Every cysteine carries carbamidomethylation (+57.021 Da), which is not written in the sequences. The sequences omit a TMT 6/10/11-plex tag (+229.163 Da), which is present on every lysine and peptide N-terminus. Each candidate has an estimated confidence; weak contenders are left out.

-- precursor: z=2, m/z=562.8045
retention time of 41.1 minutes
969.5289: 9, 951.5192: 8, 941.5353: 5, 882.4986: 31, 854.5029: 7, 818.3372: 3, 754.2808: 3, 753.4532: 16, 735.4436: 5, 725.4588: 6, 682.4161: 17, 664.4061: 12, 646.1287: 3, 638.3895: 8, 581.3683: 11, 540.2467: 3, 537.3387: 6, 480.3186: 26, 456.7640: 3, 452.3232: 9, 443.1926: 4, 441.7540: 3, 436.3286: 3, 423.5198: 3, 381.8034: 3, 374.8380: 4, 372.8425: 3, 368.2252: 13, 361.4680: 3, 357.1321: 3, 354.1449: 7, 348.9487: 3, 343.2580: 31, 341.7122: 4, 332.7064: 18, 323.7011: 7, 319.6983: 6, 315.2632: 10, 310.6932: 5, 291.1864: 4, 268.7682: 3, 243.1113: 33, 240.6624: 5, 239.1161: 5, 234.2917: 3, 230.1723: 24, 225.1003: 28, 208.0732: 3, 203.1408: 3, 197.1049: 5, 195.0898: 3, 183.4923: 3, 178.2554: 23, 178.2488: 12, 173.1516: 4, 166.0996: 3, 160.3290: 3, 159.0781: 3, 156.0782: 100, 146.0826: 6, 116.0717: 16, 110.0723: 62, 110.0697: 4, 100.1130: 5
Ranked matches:
#1 LHTTAESH: firm
PTMs: only the fixed ones
Elemental formula: C45[13C]4H78N13[15N]O16
Precursor mass error: +10.6 ppm
Matched intensity: 73%
Bonds covered: 7 of 7
Protein: ATP-dependent 6-phosphofructokinase (pfkA, B8FUE2)
Location: 178-185
Observed mass: 1123.594 Da
Order taken from the database: none
Fragment assignments: 156.0782 is y1, 243.1113 is y2, 443.1926 is y4, 343.2580 is b1, 480.3186 is b2, 581.3683 is b3, 682.4161 is b4, 341.7122 is b4^2+, 753.4532 is b5, 882.4986 is b6, 441.7540 is b6^2+, 969.5289 is b7, 225.1003 is y2-H2O, 354.1449 is y3-H2O, 664.4061 is b4-H2O, 332.7064 is b4-H2O^2+, 735.4436 is b5-H2O, 368.2252 is b5-H2O^2+, 951.5192 is b7-H2O, 315.2632 is a1, 452.3232 is a2, 725.4588 is a5, 854.5029 is a6, 941.5353 is a7, 239.1161 is internal HT, 110.0723 is Imm-H, 230.1723 is whole tag

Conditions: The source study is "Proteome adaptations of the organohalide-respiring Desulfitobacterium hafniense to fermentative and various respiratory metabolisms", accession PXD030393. Source species: Desulfitobacterium hafniense DCB-2. Experimental condition: strain: DCB-2; material: cells; extract: OFF-Gel peptide fraction; fraction: 08. Digest: trypsin. Run on Orbitrap Fusion Lumos, fragmented with HCD.